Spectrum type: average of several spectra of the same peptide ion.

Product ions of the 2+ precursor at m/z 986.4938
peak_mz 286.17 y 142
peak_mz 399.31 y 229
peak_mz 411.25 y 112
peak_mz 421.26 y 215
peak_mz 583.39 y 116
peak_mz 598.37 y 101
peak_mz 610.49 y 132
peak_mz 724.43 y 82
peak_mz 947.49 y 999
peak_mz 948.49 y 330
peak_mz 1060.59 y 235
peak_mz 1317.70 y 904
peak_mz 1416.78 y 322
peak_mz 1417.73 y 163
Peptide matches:
  VGGGGVEVGISLPVASGDMDR	high, 90%
Chemical formula: C82H138N24O30S; Theoretical neutral mass: 1970.9731 Da; Share of listed intensity explained: 83%; Order not shown by the fragments: V1-E7, G9-S11, P13-D18, M19-R21
Peak assignments:
peak_mz 286.17 y 142 ion unknown
peak_mz 399.31 y 229 ion a6
peak_mz 411.25 y 112 ion unknown
peak_mz 421.26 y 215 ion y3
peak_mz 583.39 y 116 ion unknown
peak_mz 598.37 y 101 ion unknown
peak_mz 610.49 y 132 ion unknown
peak_mz 724.43 y 82 ion unknown
peak_mz 947.49 y 999 ion y9
peak_mz 948.49 y 330 ion y9 M+1
peak_mz 1060.59 y 235 ion y10
peak_mz 1317.70 y 904 ion y13
peak_mz 1416.78 y 322 ion y14
peak_mz 1417.73 y 163 ion y14 M+1

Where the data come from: Taxon: Zea mays. Fragmentation technique: HCD. Low-resolution MS/MS; allow 0.5 m/z on fragment masses.